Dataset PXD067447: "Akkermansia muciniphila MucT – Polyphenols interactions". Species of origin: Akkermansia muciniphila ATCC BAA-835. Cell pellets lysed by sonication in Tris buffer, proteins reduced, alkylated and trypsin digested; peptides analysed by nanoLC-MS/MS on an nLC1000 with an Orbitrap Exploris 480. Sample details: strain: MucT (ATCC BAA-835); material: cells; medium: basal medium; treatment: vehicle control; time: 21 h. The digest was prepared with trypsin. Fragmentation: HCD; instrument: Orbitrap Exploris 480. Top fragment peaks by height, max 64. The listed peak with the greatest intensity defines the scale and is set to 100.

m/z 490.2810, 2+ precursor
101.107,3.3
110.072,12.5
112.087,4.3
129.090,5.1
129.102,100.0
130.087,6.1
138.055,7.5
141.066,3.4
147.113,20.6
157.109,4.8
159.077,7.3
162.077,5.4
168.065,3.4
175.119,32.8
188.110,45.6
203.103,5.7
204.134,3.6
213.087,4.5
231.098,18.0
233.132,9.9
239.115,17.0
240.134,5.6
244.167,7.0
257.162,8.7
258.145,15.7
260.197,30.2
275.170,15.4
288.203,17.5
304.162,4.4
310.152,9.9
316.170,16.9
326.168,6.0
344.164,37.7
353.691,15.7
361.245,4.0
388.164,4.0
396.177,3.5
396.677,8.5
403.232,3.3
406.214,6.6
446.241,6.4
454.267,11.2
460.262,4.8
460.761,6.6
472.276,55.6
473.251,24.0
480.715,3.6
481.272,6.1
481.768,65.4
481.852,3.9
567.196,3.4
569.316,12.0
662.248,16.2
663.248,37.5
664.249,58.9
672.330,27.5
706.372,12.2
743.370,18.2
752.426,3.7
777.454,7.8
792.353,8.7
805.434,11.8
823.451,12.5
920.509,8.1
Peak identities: immonium H = 110.072, immonium R-NH3 = 112.087, y1-H2O = 157.109, y1 = 175.119, y2-NH3 = 257.162, b6++ = 353.691, b7++ = 403.232, prec-H2O++ = 481.272, prec-NH3++ = 481.768, b5 = 569.316, b6 = 706.372, y6 = 752.426, b7 = 805.434, y7 = 823.451
Leading candidate: RANINHVR [99%]
Modified residues: none
Error: +0.3 ppm
Bond coverage: 5 of 7
Organism: Akkermansia muciniphila
Neutral mass: 978.547 Da
Stretches of unproven order: N3-N5